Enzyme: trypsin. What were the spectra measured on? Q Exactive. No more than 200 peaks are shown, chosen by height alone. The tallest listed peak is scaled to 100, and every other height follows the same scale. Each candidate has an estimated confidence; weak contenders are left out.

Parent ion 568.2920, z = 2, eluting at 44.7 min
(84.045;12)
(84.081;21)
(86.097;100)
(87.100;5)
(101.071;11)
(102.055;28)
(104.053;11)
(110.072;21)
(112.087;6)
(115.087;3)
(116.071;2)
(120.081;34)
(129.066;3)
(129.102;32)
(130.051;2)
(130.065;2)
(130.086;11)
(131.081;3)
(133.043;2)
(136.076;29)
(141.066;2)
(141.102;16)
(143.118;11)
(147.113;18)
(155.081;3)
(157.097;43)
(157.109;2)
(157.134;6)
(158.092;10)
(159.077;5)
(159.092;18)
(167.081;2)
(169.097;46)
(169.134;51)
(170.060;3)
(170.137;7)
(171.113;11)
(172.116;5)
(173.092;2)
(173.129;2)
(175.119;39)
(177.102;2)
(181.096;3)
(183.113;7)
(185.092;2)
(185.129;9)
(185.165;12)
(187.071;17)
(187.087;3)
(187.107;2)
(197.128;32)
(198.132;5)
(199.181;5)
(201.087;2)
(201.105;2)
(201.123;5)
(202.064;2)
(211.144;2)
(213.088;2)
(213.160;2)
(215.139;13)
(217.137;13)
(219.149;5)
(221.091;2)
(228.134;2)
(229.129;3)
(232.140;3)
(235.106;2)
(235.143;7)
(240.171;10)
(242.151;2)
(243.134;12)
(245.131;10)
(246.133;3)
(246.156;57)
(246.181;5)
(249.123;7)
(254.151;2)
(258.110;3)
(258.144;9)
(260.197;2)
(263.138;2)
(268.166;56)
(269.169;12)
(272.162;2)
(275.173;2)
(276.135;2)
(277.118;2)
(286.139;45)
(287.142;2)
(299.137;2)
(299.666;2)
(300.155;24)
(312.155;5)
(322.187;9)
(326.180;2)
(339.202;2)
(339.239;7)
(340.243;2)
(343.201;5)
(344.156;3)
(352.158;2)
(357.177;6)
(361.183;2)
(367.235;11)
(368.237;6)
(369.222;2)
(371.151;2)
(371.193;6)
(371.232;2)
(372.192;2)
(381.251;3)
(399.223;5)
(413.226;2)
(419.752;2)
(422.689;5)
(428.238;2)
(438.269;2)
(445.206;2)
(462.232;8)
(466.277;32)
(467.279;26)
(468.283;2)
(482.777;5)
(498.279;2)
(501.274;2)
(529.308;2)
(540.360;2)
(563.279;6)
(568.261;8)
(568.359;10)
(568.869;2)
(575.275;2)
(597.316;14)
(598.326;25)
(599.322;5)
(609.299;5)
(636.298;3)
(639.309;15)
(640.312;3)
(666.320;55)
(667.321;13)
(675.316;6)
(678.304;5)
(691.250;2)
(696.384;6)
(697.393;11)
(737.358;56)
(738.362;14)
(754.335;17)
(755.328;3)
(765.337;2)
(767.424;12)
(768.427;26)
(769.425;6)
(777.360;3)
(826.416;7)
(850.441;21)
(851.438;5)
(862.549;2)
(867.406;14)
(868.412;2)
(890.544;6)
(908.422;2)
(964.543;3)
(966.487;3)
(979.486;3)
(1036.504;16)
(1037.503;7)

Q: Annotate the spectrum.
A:
y1: 175.119
y2: 246.156
y3: 361.183
y4: 462.232
y5: 609.299
y6: 666.320
y7: 737.358
y8: 850.441
y9: 979.486
y10: 1036.504
b2: 157.097
b3: 286.139
b4: 399.223
y1-H2O: 157.109
y1-NH3: 158.092
y2-NH3: 229.129
y3-NH3: 344.156
y4-NH3: 445.206
a2: 129.102
a3: 258.144
int LAG: 242.151
int AGF: 276.135
int GEL: 300.155
int GELA: 371.193
Imm-E-H2O: 84.045
Imm-L/I: 86.097
Imm-E: 102.055
Imm-R-NH3: 112.087
Imm-F: 120.081
Imm-L/I isotope: 87.100
b3 isotope: 287.142
y6 isotope: 667.321
y7 isotope: 738.362
y8 isotope: 851.438
y10 isotope: 1037.503

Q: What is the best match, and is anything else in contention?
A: VGELAGFTDAR
Reliability: 99%
Probable co-eluting peptide: VAPVAVMPPPR [z=2] - b2 171.113, b3 268.166, b4 367.235, y3 369.222, b5 438.269, y4 466.277, y5 597.316, y6 696.384, y7 767.424